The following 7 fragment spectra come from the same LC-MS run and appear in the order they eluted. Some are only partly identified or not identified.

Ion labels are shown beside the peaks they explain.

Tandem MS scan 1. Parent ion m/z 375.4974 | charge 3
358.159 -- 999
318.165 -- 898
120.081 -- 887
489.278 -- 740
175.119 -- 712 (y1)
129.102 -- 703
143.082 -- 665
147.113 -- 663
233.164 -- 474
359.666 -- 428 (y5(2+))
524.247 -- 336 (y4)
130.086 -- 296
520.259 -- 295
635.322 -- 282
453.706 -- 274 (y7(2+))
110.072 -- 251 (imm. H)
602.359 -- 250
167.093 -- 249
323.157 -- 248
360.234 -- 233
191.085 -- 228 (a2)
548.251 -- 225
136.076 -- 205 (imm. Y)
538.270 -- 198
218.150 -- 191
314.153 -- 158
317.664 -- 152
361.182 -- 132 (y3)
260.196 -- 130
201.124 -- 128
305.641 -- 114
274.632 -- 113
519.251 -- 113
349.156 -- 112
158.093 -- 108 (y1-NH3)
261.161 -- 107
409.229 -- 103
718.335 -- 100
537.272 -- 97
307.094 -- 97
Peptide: SMSTH(+57.02)YGER (confidence 75%)

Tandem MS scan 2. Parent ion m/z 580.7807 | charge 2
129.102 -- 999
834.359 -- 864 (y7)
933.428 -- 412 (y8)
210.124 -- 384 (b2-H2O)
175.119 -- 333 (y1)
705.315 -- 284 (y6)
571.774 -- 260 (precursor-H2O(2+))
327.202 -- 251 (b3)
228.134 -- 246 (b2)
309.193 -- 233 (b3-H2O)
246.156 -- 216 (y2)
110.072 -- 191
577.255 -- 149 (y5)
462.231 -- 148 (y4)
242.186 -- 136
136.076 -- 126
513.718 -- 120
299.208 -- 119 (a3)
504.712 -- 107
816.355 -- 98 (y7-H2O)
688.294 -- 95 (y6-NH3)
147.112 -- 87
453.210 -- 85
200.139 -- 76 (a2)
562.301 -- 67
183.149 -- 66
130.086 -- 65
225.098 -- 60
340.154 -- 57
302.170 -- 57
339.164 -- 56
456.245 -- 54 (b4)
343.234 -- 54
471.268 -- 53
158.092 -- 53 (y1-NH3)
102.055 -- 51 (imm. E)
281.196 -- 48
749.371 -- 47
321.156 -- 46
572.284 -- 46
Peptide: (+27.99)-AKVEQDSEAR (confidence 85%)
Chemical formula: C46H77N15O20
Intensity explained: 63%
Cleavages seen: 7 of 9
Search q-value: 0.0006

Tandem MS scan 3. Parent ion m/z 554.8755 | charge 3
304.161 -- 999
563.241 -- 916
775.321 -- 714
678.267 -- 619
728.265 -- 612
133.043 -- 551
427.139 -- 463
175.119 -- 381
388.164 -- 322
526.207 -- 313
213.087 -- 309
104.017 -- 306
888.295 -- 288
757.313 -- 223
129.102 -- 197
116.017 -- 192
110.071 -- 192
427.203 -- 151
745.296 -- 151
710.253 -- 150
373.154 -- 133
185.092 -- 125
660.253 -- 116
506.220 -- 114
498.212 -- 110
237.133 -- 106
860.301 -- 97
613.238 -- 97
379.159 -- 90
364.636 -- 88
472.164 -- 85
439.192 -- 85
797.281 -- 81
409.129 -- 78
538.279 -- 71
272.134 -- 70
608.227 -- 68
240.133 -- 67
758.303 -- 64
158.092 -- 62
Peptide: none found

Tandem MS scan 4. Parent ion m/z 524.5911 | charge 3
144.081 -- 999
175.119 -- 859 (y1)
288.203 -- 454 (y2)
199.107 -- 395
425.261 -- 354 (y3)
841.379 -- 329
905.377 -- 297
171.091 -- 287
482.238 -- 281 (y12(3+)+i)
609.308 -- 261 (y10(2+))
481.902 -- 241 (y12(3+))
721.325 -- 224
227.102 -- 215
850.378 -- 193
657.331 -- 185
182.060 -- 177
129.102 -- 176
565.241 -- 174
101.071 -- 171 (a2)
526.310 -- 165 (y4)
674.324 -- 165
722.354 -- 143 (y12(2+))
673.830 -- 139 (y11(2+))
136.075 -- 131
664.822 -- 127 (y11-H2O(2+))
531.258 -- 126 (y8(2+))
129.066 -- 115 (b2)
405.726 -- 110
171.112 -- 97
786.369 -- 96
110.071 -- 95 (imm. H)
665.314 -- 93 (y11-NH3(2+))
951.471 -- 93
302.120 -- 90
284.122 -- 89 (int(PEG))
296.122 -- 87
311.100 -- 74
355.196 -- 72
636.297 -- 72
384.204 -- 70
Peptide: GAPEGVIDRC(+47.98)THIR (confidence 85%)
Chemical formula: C63H106N22O23S
Intensity explained: 44%
Cleavages seen: 8 of 13
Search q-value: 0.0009

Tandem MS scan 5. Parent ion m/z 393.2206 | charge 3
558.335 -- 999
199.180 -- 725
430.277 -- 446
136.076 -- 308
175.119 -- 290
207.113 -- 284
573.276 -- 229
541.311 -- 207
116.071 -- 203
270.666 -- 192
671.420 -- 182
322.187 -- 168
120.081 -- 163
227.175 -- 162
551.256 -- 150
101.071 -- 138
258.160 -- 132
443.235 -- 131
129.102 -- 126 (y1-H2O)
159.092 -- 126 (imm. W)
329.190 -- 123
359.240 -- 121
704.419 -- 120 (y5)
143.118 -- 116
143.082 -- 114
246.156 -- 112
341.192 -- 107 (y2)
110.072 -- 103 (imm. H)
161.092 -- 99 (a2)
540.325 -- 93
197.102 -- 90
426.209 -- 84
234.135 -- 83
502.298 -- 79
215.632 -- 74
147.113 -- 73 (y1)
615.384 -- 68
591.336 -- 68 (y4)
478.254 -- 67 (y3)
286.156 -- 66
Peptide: STWVILHH(+57.02)K (confidence 40%)

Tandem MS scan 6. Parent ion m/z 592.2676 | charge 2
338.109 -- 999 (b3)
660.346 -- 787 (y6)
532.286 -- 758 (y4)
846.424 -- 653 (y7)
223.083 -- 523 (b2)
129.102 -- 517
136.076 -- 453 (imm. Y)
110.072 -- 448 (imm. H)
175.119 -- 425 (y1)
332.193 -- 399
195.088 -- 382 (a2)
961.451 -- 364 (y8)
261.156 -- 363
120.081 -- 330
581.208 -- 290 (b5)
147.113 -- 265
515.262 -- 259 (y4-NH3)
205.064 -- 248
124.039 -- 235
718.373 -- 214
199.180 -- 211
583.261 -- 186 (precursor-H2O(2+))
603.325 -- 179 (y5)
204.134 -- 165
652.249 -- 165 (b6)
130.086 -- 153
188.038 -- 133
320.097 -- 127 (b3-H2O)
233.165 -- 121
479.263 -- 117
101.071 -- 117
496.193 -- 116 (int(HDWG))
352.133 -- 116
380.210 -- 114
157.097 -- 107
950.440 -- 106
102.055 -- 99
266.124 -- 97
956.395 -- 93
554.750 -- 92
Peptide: (+27.99)-GHDWGAPPYR (confidence 85%)
Chemical formula: C54H70N16O15
Intensity explained: 62%
Cleavages seen: 6 of 9
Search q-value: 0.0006

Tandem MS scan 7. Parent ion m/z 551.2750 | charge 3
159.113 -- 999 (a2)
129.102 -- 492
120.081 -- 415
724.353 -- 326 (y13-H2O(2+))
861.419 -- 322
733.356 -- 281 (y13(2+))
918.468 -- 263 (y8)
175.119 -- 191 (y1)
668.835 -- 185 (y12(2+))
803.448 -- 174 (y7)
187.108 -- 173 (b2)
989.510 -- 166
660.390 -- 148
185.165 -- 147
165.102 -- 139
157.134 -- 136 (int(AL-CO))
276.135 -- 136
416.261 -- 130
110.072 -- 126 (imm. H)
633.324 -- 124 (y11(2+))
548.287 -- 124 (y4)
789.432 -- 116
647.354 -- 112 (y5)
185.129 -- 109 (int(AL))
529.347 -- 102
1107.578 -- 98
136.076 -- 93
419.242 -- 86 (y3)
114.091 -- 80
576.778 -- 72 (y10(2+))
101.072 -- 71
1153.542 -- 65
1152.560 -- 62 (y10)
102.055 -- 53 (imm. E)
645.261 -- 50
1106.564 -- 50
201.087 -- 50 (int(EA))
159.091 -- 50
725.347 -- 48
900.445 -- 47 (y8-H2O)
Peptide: SVEALD(-18.01)HDGVVEMIR (confidence 85%)
Chemical formula: C70H114N20O24S
Intensity explained: 56%
Cleavages seen: 10 of 14
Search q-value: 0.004

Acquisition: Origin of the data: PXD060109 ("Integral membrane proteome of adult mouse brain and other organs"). Taxon: Mus musculus. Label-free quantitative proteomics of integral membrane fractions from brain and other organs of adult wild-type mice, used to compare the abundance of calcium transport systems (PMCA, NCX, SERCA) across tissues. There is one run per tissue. Conditions of this sample: genotype: wild type; material: kidney; extract: integral membrane fraction (carbonate-extracted); time: adult. Proteolysis was carried out with trypsin.